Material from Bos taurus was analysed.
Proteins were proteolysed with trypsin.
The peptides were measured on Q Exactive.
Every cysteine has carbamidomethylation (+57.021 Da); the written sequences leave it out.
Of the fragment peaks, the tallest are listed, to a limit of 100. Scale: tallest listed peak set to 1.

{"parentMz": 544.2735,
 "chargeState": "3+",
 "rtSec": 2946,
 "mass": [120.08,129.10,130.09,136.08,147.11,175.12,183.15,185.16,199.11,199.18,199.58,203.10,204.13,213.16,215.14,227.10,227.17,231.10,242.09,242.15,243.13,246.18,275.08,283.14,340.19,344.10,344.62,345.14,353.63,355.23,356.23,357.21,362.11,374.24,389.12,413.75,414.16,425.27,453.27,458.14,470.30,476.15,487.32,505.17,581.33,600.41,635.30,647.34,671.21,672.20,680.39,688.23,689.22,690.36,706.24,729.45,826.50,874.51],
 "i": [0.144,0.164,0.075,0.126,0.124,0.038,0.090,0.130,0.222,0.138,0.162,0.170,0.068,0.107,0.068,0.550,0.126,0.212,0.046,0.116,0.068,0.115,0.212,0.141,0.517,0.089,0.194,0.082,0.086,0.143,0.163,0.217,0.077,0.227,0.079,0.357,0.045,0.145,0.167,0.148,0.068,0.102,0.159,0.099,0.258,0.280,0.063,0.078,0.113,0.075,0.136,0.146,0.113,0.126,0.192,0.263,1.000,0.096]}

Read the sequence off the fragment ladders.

Charge 3+ and m/z 544.2735 put the neutral mass of the precursor at 1629.799 Da.

y series (read from the C-terminus; start 19.018, water plus a proton):
y1 147.11: +128.09 = K
y2 246.18: +99.07 = V
y3 374.24: +128.06 = Q
y4 487.32: +113.08 = L/I
y5 600.41: +113.09 = L/I
y6 729.45: +129.04 = E
y7 826.50: +97.05 = P
MH+ minus the last y ion: 804.31 = an unassigned stretch

Series: b; read from: N-terminus; start: a proton (1.007):
b2 231.10: +230.09 = a gap that fits E + T, or M + V (order open)
b3 345.14: +114.04 = N
b4 505.17: +160.03 = C(+57.02)
b6 706.24: +201.07 = a gap that fits N + S (order open)

b 706.24 plus y 826.50 differs from the neutral mass plus two protons by 99.07 = V

Combined: {230.09}NC{201.07}VPELLQVK. These steps give only the mass of each gap. Leu and Ile weigh the same, so both are written L.

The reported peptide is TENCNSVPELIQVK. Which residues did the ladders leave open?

Gap 230.09 -> TE (230.090)
Gap 201.07 -> NS (201.075)
Total: 1629.803 Da calculated, 1629.799 Da from the precursor.

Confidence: near certain, 99%
Peak assignments: [(129.10, "y1-H2O"), (130.09, "y1-NH3"), (147.11, "y1"), (199.11, "internal-PE-CO"), (199.18, "internal-LI-CO"), (203.10, "a2"), (215.14, "internal-EL-CO"), (227.10, "internal-PE"), (227.17, "internal-LI"), (231.10, "b2"), (242.15, "internal-IQ"), (243.13, "internal-EL"), (246.18, "y2"), (275.08, "internal-NC"), (340.19, "internal-PEL"), (344.10, "internal-CNS-H2O"), (345.14, "b3"), (355.23, "internal-LIQ"), (356.23, "y3-H2O"), (357.21, "y3-NH3"), (362.11, "internal-CNS"), (374.24, "y3"), (389.12, "internal-NCN"), (413.75, "y7^2"), (453.27, "internal-PELI"), (470.30, "y4-NH3"), (476.15, "internal-NCNS"), (487.32, "y4"), (505.17, "b4"), (581.33, "internal-PELIQ"), (600.41, "y5"), (680.39, "internal-PELIQV"), (688.23, "b6-H2O"), (689.22, "b6-NH3"), (706.24, "b6"), (729.45, "y6"), (826.50, "y7")]